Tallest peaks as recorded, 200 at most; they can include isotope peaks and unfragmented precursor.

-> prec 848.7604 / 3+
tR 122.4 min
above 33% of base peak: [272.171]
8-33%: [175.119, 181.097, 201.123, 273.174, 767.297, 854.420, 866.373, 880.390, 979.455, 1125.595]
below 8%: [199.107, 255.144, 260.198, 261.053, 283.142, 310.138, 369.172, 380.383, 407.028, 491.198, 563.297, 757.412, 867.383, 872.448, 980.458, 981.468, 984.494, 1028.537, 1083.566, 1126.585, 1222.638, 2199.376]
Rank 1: IPMFDFEVPTELPGVDSGILDPR 0.90
Mods: none | Explained intensity: 79% | Backbone bonds with an ion: 8 of 22 | Order not shown by the fragments: I1-E7, P9-L12, G14-V15, S17-D21
Peak labels:
y2+	272.171
y11+	1125.595
b8+	979.455
b7+	880.390
y2+ 13C	273.174
y1+	175.119
int PMFDFE	767.297
int PT-H2O	181.097
y11+ 13C	1126.585
int PGVD	369.172
int PMFD	491.198
b8+ 13C	980.458
y7+	757.412
y2-NH3+	255.144
b8+ 13C2	981.468
y10+	1028.537
y8+	872.448
int PT	199.107
y11++	563.297

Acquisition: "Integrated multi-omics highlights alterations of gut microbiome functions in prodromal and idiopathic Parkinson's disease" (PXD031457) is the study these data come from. The sample: organism: human gut metagenome; material: feces. Proteolysis was carried out with trypsin. Spectra from Q Exactive HF.